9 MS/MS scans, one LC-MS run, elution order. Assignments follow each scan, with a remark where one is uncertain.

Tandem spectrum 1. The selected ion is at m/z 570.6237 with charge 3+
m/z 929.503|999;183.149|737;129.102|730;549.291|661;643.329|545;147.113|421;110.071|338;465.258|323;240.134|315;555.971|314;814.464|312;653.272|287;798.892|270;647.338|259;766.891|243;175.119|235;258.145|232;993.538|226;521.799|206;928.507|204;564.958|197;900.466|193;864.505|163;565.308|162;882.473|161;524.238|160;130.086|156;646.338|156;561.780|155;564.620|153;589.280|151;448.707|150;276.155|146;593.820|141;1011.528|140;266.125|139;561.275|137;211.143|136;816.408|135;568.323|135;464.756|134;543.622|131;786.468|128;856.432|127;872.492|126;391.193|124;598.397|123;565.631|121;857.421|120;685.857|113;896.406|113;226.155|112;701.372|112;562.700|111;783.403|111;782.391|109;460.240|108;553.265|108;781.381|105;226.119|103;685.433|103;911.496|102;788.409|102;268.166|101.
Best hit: DALTAEKSKIETEM[+15.9949]K [35%] / anything else [65%]
Peak annotations:
* 129.102 = y1-H2O
* 130.086 = y1-NH3
* 147.113 = y1
* 460.240 = y4-CH4SO
* 524.238 = y4
* 549.291 = precursor-CH4SO^3
* 564.620 = precursor-H2O^3
* 564.958 = precursor-H2O^3 M+1
* 589.280 = y5-CH4SO
* 593.820 = b11^2
* 646.338 = y11-H2O^2
* 782.391 = b14^2
* 816.408 = b8

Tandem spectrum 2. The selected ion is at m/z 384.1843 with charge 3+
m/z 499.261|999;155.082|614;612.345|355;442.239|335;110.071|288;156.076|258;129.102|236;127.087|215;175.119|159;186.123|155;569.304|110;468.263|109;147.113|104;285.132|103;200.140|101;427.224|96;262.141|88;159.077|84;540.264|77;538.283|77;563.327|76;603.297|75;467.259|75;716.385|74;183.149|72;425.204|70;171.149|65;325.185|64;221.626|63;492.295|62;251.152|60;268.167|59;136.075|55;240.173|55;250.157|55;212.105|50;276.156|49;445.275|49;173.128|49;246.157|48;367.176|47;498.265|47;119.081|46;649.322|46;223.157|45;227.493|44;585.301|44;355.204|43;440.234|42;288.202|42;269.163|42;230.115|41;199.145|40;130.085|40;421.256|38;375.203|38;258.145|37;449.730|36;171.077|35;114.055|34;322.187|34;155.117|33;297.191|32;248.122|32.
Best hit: unidentified

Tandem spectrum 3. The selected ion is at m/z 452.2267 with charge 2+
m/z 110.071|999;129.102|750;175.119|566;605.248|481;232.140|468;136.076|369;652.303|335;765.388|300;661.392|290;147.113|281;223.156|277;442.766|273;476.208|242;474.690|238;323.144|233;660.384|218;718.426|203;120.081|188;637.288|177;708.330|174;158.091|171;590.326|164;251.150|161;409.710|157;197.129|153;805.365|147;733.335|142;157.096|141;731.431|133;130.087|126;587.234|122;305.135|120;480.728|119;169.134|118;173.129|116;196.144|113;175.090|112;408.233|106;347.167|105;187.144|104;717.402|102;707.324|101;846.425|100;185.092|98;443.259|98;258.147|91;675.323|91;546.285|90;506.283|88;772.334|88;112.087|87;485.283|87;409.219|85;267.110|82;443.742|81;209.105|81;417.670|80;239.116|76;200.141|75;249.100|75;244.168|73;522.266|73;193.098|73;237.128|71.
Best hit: unassigned

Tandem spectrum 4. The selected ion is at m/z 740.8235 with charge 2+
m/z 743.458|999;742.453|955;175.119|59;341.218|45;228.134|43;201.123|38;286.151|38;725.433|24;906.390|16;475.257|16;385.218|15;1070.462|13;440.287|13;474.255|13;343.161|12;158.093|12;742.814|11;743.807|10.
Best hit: no reliable match

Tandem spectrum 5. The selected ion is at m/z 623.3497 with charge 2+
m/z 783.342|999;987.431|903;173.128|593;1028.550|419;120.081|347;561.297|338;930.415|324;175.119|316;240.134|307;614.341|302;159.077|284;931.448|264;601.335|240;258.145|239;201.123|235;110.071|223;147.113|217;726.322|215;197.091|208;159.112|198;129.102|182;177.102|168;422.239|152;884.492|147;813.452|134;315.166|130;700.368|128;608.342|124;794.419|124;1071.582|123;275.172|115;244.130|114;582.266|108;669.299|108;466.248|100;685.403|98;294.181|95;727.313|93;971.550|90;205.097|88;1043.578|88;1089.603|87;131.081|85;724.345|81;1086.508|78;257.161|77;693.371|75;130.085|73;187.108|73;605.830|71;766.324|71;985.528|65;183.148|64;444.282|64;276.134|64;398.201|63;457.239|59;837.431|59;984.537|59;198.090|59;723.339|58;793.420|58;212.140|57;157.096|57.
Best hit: no reliable match
Several fragments fit a peptide of similar m/z: ASVGFGGSC[+57.0215]FQK/2 at m/z 622.79, with y1 147.113, b2 159.077, b3 258.145, y2 275.172, b4 315.166, y3 422.239, y4 582.266, y5 669.299, y6 726.322, y7 783.342, y8 930.415, y9 987.431, y10 1086.508

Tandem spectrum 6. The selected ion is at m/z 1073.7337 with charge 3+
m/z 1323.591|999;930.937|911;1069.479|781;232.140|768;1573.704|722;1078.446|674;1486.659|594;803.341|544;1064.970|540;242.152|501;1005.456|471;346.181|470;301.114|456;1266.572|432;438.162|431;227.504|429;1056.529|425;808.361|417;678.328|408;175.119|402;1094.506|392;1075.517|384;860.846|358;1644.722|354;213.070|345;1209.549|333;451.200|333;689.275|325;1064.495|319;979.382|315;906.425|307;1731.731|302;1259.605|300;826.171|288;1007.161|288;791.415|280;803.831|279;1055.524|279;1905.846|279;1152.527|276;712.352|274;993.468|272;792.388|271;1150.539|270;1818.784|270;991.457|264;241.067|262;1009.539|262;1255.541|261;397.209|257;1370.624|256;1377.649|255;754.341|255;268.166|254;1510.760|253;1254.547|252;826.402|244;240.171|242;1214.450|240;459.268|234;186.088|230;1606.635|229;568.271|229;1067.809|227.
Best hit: not identified

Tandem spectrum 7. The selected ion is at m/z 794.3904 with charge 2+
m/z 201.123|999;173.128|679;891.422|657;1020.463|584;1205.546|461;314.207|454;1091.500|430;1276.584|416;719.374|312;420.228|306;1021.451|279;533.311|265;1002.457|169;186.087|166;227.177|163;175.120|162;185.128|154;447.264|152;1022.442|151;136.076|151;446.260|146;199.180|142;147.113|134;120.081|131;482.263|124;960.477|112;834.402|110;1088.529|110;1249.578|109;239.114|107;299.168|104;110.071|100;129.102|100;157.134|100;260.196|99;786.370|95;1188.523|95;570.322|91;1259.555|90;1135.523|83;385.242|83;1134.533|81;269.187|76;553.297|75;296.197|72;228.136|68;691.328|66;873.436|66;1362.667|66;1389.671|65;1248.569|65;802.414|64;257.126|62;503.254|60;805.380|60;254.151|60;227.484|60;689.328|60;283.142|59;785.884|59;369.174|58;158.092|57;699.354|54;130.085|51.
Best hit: unassigned

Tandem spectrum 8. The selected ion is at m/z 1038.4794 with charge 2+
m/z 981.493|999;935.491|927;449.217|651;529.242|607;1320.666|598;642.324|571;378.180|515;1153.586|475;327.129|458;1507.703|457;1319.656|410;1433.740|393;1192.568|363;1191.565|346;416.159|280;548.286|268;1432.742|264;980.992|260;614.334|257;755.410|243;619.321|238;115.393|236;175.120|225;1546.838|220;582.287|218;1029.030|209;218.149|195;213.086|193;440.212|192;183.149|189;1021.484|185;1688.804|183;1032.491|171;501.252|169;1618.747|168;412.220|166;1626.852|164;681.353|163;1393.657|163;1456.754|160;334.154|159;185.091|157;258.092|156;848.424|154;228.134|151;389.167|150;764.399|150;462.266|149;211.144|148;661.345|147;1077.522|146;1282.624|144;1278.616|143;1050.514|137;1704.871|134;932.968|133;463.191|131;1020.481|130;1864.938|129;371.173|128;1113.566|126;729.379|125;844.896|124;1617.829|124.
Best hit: unknown

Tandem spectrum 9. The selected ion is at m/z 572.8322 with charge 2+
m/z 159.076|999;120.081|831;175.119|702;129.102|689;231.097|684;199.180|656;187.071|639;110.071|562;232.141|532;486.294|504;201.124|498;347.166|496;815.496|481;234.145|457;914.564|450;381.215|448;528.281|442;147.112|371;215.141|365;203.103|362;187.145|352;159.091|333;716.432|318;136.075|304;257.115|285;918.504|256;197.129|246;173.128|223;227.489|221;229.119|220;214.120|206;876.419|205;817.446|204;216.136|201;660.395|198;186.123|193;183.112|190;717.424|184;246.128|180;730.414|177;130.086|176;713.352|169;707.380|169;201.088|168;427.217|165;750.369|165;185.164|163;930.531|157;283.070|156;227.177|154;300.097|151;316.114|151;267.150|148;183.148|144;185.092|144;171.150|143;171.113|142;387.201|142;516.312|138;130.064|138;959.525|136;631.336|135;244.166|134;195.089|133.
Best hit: TEVVSLLLDR [85%] / anything else [15%]
Peak annotations:
* 175.119 = y1
* 203.103 = a2
* 231.097 = b2
* 516.312 = y4
* 716.432 = y6
* 815.496 = y7
* 914.564 = y8

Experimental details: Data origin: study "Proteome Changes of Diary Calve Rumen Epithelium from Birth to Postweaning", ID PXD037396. Species of origin: Bos taurus. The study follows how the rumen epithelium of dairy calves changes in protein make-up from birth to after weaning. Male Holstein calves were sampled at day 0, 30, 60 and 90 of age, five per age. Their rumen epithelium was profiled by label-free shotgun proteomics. Proteolytic enzyme: trypsin. Note that the data were acquired on Q Exactive HF with HCD fragmentation.